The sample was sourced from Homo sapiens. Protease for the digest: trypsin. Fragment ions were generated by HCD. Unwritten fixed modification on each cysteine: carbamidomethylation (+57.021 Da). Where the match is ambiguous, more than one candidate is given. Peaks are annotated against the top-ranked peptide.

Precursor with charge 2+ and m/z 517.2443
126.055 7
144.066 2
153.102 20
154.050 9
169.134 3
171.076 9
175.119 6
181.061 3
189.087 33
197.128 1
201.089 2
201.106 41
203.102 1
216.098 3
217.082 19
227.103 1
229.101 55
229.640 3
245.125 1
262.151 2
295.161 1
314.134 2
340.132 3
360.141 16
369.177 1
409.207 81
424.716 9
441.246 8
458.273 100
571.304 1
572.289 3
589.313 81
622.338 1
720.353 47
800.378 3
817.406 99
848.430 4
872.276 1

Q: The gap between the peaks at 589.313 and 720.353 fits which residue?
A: The gap is 131.040, which matches methionine (M), residue mass 131.040.

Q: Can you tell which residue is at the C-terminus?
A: Residue: arginine (R).

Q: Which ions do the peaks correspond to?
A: 169.134 (int. PV-28) | 175.119 (y1) | 189.087 (a2) | 197.128 (int. PV) | 201.106 (int. PM-28) | 217.082 (b2) | 227.103 (int. Q[Deamidated]P) | 229.101 (int. PM) | 229.640 (y4^2) | 245.125 (y2-17) | 262.151 (y2) | 295.161 (y5^2) | 314.134 (b3) | 360.141 (int. PMM) | 409.207 (y7^2) | 441.246 (y4-17) | 458.273 (y4) | 571.304 (y5-18) | 572.289 (y5-17) | 589.313 (y5) | 720.353 (y6) | 800.378 (y7-17) | 817.406 (y7)

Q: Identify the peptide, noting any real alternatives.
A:
#1 SQ[Deamidated]PMMPVSR | firm

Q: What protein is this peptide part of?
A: Plasmalemma vesicle-associated protein (PLVAP, Q9BX97), residues 394 to 402.